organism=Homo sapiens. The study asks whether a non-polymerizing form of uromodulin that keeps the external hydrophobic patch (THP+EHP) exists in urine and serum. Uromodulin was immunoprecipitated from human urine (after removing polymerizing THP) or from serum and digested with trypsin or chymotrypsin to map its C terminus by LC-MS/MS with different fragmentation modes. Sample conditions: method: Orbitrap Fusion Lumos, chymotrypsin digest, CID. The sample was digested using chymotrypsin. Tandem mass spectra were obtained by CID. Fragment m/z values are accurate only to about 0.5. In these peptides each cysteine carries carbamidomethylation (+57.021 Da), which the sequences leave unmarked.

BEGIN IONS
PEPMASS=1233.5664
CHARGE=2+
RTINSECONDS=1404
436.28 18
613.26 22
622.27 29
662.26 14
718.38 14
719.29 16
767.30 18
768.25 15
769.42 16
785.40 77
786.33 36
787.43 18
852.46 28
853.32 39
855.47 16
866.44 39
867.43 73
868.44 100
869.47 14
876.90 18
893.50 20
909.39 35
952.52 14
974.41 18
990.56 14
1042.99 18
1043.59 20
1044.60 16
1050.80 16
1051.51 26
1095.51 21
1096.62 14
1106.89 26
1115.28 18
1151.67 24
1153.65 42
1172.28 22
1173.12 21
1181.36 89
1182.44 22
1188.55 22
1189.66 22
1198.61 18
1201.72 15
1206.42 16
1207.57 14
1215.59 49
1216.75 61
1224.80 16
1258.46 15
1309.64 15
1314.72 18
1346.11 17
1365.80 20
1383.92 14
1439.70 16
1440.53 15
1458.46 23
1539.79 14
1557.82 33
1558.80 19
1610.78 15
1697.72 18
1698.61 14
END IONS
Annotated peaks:
b22++ 1181.36
y8 909.39
b15 1557.82
y10 1095.51
b15 isotope 1558.80
y4 436.28
y16 1697.72
y13 1439.70
b7 769.42
prec-H2O++ 1224.80
y13 isotope 1440.53
y15 1610.78
y6-NH3 662.26
y16 isotope 1698.61
b15-H2O 1539.79
Proposed peptides: {"KVDNALQSGNSQESVTEQDSKDS": "90%"}
Molecular formula: C97H160N30O45; Matched intensity: 22%; Backbone bonds with an ion: 7 of 22; Cleavage: one end was not made by the enzyme